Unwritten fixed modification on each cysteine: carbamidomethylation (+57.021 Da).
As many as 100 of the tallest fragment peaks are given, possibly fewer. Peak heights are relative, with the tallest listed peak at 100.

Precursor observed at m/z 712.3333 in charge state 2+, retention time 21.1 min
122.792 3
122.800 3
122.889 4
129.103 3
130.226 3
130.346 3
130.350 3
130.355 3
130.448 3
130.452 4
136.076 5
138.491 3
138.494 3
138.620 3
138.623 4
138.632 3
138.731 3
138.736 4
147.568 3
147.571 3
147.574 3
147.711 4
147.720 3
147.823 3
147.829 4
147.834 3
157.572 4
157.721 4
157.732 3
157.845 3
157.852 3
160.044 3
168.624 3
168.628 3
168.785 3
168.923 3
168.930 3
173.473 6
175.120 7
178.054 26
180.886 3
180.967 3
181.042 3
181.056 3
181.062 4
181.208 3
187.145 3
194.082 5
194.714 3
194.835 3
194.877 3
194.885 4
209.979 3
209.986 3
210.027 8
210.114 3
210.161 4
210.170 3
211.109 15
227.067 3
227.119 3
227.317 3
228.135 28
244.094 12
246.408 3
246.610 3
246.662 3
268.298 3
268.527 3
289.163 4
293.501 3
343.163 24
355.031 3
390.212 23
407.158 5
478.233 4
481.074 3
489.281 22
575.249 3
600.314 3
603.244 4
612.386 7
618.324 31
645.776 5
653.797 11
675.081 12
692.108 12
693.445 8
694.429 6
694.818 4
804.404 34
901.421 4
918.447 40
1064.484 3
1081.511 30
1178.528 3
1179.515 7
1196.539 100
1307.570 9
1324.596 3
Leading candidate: VQDYNWEVTNR
Probability: 99%
Could also be: none
Modifications: none
Chemical formula: C62H90N18O21
Monoisotopic mass: 1422.6528 Da
Precursor error: -0.5 ppm
Matched intensity: 59%
Cleavages seen: 10 of 10
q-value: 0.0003
Observed mass: 1422.652 Da
Peptide ends: one end was not made by the enzyme
Peak annotations:
* 175.120 = y1
* 289.163 = y2
* 390.212 = y3
* 489.281 = y4
* 618.324 = y5
* 804.404 = y6
* 918.447 = y7
* 1081.511 = y8
* 1196.539 = y9
* 1324.596 = y10
* 228.135 = b2
* 343.163 = b3
* 600.314 = y5-H2O
* 901.421 = y7-NH3
* 1064.484 = y8-NH3
* 1178.528 = y9-H2O
* 1179.515 = y9-NH3
* 1307.570 = y10-NH3
* 653.797 = y10-H2O++
* 211.109 = b2-NH3
* 603.244 = b5-NH3
* 244.094 = internal-QD
* 407.158 = internal-QDY
* 136.076 = immonium Y

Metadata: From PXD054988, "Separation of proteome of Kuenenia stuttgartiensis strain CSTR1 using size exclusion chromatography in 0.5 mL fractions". The sample was taken from Candidatus Kuenenia stuttgartensis. Conditions of this sample: run type: fraction series; strain: CSTR1; material: cell extract; extract: size exclusion fraction F4 (0.5 mL); fraction: F4. The proteins had been digested by trypsin. Mass spectrometer Orbitrap Fusion, fragmentation HCD.